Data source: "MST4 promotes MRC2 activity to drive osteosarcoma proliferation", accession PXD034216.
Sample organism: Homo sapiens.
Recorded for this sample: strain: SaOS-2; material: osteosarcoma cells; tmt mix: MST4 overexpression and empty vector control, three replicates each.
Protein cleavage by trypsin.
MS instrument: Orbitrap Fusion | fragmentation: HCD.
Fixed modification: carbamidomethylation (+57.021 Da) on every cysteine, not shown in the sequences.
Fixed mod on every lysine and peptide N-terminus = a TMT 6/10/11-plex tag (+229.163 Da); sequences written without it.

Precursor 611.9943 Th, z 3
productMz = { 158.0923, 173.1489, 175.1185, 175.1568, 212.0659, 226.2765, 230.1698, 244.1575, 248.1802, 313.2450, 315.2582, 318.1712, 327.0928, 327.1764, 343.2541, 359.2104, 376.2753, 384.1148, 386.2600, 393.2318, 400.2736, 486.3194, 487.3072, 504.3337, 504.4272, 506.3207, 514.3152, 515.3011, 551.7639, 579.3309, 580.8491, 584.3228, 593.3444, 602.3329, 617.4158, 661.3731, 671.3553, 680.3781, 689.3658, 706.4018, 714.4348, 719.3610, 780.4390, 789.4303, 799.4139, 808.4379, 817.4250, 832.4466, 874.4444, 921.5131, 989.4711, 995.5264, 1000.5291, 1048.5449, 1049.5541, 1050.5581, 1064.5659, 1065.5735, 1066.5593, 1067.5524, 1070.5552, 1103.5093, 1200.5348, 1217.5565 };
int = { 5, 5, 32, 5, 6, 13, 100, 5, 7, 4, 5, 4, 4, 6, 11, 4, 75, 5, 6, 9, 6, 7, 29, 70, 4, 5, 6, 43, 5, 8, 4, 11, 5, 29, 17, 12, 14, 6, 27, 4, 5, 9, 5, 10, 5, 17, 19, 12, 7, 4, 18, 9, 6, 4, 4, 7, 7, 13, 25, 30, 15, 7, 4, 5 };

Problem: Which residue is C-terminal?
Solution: K, that is, lysine.

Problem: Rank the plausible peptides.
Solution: IGDSSQGDNNLQK (confidence 99%)

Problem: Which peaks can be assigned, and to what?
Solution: 230.1698 -> whole tag, 244.1575 -> y2-NH3 2+, 315.2582 -> a1, 343.2541 -> b1, 376.2753 -> y1, 400.2736 -> b2, 486.3194 -> y2-H2O, 487.3072 -> a3, 504.3337 -> y2, 515.3011 -> b3, 584.3228 -> b4-H2O, 602.3329 -> b4, 617.4158 -> y3, 661.3731 -> a5, 671.3553 -> b5-H2O, 689.3658 -> b5, 714.4348 -> y4-NH3, 789.4303 -> a6, 799.4139 -> b6-H2O, 817.4250 -> b6, 874.4444 -> b7, 989.4711 -> b8, 1000.5291 -> y7-NH3, 1103.5093 -> b9, 1200.5348 -> b10-NH3, 1217.5565 -> b10